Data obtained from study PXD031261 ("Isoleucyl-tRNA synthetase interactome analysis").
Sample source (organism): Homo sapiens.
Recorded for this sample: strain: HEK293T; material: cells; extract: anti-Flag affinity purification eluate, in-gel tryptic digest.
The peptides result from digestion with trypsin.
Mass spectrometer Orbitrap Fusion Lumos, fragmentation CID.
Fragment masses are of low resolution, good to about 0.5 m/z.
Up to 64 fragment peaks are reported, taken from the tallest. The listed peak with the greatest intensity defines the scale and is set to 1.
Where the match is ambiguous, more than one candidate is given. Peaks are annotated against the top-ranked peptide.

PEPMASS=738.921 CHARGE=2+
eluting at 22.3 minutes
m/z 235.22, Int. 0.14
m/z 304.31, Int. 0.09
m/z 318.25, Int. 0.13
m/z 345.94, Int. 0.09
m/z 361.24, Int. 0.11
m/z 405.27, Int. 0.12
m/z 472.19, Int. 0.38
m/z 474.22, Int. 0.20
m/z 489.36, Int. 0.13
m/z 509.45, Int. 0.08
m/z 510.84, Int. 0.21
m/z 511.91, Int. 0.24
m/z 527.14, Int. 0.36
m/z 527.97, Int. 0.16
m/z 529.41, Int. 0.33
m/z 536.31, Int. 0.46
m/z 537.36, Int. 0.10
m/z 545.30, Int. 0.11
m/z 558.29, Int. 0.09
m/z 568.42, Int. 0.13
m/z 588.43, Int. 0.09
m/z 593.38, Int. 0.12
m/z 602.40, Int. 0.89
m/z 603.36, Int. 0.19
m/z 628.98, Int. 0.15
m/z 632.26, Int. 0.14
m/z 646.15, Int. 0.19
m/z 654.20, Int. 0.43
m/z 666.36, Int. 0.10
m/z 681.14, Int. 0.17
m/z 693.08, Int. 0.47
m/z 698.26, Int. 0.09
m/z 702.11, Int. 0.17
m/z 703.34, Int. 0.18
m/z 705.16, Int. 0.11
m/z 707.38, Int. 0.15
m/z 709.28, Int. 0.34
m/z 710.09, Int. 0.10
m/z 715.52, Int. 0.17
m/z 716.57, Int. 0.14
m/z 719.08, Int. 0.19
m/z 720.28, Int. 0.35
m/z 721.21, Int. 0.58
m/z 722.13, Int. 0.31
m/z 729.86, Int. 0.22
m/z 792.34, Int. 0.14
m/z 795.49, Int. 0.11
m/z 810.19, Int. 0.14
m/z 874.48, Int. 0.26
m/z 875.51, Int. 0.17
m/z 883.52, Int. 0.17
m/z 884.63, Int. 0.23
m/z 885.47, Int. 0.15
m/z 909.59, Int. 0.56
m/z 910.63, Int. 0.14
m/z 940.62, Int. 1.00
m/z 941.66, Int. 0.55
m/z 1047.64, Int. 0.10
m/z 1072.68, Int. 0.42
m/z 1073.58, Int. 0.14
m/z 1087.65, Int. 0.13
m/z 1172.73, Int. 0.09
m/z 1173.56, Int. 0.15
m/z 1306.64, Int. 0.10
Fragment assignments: y3 +TIK (361.24) | y5 +AG (489.36) | y6 +L (602.40) | y7 +I (715.52) | y9 +GH (909.59) | y10 +Y (1072.68) | y12 +PH (1306.64) | y12++ (654.20) | b4 (405.27) | b5 +Y (568.42) | precursor-H2O++ (729.86) | y6 13C (603.36) | y9 13C (910.63) | y10 13C (1073.58)
Likeliest peptide: GLPHYGHILAGTIK - almost certain
Explained intensity: 26% | Backbone bonds with an ion: 7 of 13 | Source protein: Isoleucine--tRNA ligase, cytoplasmic (IARS1, P41252) | Protein positions: 52-65 | Organism: Homo sapiens | Observed mass: 1475.827 Da | Peptide ends: one end was not made by the enzyme | Residues whose order the peaks leave open: G1-L2, P3-H4, G6-H7, A10-G11, T12-K14